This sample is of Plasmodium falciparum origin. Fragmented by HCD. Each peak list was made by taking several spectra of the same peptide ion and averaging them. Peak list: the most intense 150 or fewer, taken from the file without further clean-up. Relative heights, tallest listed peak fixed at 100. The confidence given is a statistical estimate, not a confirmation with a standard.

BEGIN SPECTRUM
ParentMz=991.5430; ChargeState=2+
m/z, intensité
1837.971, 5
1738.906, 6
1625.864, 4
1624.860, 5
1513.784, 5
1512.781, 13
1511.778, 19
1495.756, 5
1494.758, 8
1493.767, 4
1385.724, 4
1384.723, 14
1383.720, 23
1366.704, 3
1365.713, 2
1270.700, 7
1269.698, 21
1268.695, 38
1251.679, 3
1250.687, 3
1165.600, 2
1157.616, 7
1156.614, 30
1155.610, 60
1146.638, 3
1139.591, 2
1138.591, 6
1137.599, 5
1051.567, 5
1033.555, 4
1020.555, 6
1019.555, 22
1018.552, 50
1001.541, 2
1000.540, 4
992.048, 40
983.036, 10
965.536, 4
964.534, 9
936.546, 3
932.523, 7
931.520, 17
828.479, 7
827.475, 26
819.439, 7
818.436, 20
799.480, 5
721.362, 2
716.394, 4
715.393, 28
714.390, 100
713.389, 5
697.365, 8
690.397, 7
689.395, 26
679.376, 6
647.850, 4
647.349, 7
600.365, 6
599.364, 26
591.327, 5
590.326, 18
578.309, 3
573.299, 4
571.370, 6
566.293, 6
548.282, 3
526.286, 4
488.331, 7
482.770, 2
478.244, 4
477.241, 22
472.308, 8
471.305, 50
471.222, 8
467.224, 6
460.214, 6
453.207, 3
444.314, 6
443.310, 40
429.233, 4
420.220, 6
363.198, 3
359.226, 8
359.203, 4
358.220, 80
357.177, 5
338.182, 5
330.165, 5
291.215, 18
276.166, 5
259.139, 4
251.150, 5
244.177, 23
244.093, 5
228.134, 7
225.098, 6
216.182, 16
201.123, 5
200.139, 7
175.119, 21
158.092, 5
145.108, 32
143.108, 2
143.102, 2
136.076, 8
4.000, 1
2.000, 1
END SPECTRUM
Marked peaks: 175.119 is y1 +R | 276.166 is y2 +T | 363.198 is y3 +S | 420.220 is y4 +G | 477.241 is y5 +G | 590.326 is y6 +L | 689.395 is y7 +V | 818.436 is y8 +E | 931.520 is y9 +I | 1018.552 is y10 +S | 1155.610 is y11 +H | 578.309 is y11^2 | 1268.695 is y12 +I | 1383.720 is y13 +D | 1511.778 is y14 +Q | 1624.860 is y15 +I | 1738.906 is y16 +N | 244.177 is b1 +[iTRAQ4plex]-V | 358.220 is b2 +N | 471.305 is b3 +I | 599.364 is b4 +Q | 714.390 is b5 +D | 827.475 is b6 +I | 964.534 is b7 +H | 1051.567 is b8 +S | 526.286 is b8^2 | 647.349 is b10^2 +IE | 158.092 is y1-NH3 | 259.139 is y2-NH3 | 460.214 is y5-NH3 | 573.299 is y6-NH3 | 1000.540 is y10-H2O | 1137.599 is y11-H2O | 1138.591 is y11-NH3 | 1250.687 is y12-H2O | 1251.679 is y12-NH3 | 1365.713 is y13-H2O | 1366.704 is y13-NH3 | 1493.767 is y14-H2O | 1494.758 is y14-NH3 | 697.365 is b5-NH3 | 1033.555 is b8-H2O | 1146.638 is b9-H2O | 216.182 is a1 | 443.310 is a3 | 571.370 is a4 | 799.480 is a6 | 936.546 is a7 | 983.036 is p-NH3^2 | 200.139 is int NI-CO | 201.123 is int SI | 225.098 is int HS | 228.134 is int NI | 244.093 is int QD | 251.150 is int IH | 330.165 is int SIE | 338.182 is int IHS | 357.177 is int IQD | 429.233 is int SIEV | 453.207 is int DIHS | 467.224 is int HSIE | 471.222 is int NIQD | 145.108 is intact tag | 359.226 is b2+i | 444.314 is a3+i | 472.308 is b3+i | 478.244 is y5+i | 591.327 is y6+i | 600.365 is b4+i | 647.850 is b10^2+i | 690.397 is y7+i | 715.393 is b5+i | 716.394 is b5+2i | 819.439 is y8+i | 828.479 is b6+i | 932.523 is y9+i | 965.536 is b7+i | 1001.541 is y10-H2O+i | 1019.555 is y10+i | 1020.555 is y10+2i | 1139.591 is y11-NH3+i | 1156.614 is y11+i | 1157.616 is y11+2i | 1269.698 is y12+i | 1270.700 is y12+2i | 1384.723 is y13+i | 1385.724 is y13+2i | 1495.756 is y14-NH3+i | 1512.781 is y14+i | 1513.784 is y14+2i | 1625.864 is y15+i
Suggested sequence: [iTRAQ4plex]-VNIQDIHSIEVLGGSTR, 99%
PTMs: an iTRAQ 4-plex tag on the N-terminus
Formula: C82[13C]3H144N25[15N]O28
Bond coverage: 16 of 16
Residues whose order the peaks leave open: none